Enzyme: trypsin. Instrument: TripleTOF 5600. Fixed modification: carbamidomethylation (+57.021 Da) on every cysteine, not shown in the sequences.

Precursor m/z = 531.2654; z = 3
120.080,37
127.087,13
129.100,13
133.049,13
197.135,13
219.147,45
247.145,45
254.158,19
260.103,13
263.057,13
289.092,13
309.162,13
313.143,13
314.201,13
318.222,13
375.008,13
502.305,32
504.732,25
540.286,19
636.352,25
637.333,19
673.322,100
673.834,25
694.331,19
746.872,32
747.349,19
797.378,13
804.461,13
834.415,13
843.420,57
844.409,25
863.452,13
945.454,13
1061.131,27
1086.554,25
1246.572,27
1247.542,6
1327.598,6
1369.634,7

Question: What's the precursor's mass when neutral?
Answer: By the relation M = (m/z − 1.00728) × 3, M is 1590.774 Da.

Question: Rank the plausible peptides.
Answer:
* VFVCDKPEDVVER (almost certain, 99%)

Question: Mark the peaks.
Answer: y11^2+ = 673.32, y7 = 843.42, a2 = 219.15, b2 = 247.15, immonium F = 120.08, y4 = 502.31, y12^2+ = 746.87, y10 = 1246.57, y9 = 1086.55, y5^2+ = 309.16, a3 = 318.22